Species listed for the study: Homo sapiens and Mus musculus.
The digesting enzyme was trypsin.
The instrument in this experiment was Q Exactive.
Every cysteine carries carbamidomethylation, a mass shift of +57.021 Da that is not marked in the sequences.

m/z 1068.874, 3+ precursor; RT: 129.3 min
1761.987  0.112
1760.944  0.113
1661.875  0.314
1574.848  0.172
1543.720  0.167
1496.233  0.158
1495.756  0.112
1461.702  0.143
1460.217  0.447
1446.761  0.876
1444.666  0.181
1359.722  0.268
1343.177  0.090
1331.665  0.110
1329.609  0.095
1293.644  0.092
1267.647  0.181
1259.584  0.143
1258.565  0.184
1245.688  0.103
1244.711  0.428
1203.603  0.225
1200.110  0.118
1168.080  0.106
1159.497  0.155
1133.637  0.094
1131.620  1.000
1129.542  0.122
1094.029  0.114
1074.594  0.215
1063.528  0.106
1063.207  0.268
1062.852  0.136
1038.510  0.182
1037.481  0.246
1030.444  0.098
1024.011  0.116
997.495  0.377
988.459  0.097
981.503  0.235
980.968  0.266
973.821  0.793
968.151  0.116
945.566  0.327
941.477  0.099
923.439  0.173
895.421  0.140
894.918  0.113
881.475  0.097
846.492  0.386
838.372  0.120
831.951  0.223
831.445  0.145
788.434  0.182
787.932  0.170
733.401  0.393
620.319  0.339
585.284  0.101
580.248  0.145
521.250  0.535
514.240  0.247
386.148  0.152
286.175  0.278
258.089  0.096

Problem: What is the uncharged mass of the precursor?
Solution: 3203.600 Da, which is the difference m/z − 1.00728 multiplied by 3.

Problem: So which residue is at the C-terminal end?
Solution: R = arginine.

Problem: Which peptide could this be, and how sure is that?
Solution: TIAPCQKAMQDAEVSKSDIGEVILVGGMTR
Est. probability: 0.99

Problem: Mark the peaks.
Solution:
m/z 258.089: int. PC
m/z 286.175: b3
m/z 386.148: int. PCQ
m/z 514.240: int. PCQK
m/z 521.250: y5
m/z 585.284: int. PCQKA
m/z 620.319: y6
m/z 733.401: y7
m/z 787.932: y15²⁺
m/z 788.434: y15²⁺+i
m/z 831.445: y16²⁺
m/z 831.951: y16²⁺+i
m/z 846.492: y8
m/z 923.439: b17²⁺
m/z 945.566: y9
m/z 973.821: y27³⁺
m/z 980.968: b18²⁺
m/z 997.495: y28³⁺
m/z 1037.481: b19²⁺
m/z 1062.852: p-H2O³⁺
m/z 1063.207: p-NH3³⁺
m/z 1074.594: y10
m/z 1129.542: b10
m/z 1131.620: y11
m/z 1168.080: y22²⁺
m/z 1203.603: y23²⁺
m/z 1244.711: y12
m/z 1267.647: y24²⁺
m/z 1331.665: y25²⁺
m/z 1359.722: y13
m/z 1444.666: b13
m/z 1446.761: y14
m/z 1460.217: y27²⁺
m/z 1495.756: y28²⁺
m/z 1543.720: b14
m/z 1574.848: y15
m/z 1661.875: y16
m/z 1760.944: y17